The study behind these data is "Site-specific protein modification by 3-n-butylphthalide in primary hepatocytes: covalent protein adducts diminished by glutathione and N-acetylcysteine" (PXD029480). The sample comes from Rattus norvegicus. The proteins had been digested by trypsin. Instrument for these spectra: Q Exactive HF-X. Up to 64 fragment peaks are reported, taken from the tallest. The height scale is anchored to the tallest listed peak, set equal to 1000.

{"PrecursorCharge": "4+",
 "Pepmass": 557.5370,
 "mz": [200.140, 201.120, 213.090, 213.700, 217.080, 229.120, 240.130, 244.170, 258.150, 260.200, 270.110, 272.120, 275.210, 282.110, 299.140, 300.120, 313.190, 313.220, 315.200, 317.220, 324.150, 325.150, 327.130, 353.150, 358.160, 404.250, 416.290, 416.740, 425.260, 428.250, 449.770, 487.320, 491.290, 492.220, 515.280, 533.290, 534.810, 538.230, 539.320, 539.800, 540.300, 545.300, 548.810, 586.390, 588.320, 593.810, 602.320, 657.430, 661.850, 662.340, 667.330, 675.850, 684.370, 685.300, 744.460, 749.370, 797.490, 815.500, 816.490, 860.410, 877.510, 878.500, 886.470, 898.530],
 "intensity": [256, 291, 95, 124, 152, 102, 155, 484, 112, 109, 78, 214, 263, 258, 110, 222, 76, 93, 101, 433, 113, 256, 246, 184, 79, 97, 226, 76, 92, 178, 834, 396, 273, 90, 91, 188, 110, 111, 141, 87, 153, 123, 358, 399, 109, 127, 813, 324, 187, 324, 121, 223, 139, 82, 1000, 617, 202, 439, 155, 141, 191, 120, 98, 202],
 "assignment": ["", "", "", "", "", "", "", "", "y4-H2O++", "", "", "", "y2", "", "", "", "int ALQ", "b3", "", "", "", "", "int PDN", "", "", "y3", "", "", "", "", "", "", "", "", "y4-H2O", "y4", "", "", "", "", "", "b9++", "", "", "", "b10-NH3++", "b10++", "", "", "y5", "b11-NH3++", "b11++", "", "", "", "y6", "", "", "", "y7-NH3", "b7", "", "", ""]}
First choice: KLALQWHPDNFQSEEEKK
Probability correct: 99%
Modifications: none | Calculated mass: 2226.1069 Da | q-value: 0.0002 | Source protein: DnaJ homolog subfamily C member 3 (Dnajc3, Q9R0T3) | Measured neutral mass: 2226.119 Da | Residues whose order the peaks leave open: K1-A3, L4-H7, P8-D9